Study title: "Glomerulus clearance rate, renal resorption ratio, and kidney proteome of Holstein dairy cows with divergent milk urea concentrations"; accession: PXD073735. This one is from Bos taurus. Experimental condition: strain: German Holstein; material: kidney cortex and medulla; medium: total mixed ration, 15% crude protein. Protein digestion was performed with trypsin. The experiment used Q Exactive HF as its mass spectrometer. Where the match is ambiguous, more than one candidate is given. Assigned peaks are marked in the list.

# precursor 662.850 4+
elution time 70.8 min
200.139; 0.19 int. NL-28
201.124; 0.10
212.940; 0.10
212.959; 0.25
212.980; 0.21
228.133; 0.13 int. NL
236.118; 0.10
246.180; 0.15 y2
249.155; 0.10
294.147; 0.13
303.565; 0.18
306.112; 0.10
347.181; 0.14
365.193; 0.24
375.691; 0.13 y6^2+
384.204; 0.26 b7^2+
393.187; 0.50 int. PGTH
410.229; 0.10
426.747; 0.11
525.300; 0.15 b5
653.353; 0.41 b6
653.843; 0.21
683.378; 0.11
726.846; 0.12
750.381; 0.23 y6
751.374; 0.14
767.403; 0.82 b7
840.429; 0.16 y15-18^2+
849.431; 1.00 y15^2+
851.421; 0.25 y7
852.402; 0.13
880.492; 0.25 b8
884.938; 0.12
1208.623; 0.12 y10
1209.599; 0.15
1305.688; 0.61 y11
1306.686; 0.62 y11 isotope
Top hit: KPADLQNLAPGTHPPFITFNNEVK (probable)
Chemical formula: C121H186N32O35; Calculated monoisotopic mass: 2647.3758 Da; Explained intensity: 68%; Cleavages seen: 10 of 23; Source protein: Chloride intracellular channel protein 4 (CLIC4, Q9XSA7); Residues: 62-85; Stretches of unproven order: K1-L5, P10-H13, P15-I17, F19-E22, V23-K24